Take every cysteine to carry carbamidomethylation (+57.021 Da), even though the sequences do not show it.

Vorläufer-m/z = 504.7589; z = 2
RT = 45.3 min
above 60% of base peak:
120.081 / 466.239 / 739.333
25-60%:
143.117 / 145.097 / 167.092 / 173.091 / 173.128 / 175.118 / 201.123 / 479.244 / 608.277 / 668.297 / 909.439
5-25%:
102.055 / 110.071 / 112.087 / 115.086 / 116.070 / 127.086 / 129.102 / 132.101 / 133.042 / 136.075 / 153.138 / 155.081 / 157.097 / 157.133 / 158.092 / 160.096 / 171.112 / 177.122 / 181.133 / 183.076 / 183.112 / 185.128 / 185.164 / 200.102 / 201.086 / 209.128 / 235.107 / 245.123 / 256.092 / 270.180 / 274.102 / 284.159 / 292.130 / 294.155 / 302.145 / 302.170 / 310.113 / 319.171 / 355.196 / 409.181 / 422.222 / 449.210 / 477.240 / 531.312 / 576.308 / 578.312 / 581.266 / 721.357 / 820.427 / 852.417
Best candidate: VGIASDFGSR (confident)
Calculated mass: 1007.5036 Da
Mass error: -0.4 ppm
Share of listed intensity explained: 43%
Cleavages seen: 8 of 9
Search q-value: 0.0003
Protein: Bm4089, isoform d (Bm4089, A0A4E9F495)
Protein positions: 56-65
Organism: Brugia malayi
Fragment ions:
  175.118 y1 +R
  319.171 y3 +GS
  466.239 y4 +F
  581.266 y5 +D
  668.297 y6 +S
  739.333 y7 +A
  852.417 y8 +I
  909.439 y9 +G
  157.097 b2 +VG
  270.180 b3 +I
  158.092 y1-NH3
  245.123 y2-NH3
  302.145 y3-NH3
  449.210 y4-NH3
  129.102 a2
  256.092 int. ASD-H2O
  274.102 int. ASD
  292.130 int. FGS
  112.087 imm. R-NH3
  120.081 imm. F

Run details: Organism of origin: Brugia malayi. Conditions of this sample: material: microfilariae; time: microfilariae; treatment: PNGase F deglycosylation in 18O water; extract: total tryptic peptides (no enrichment). Enzyme: trypsin. Data were collected with HCD fragmentation on Q Exactive.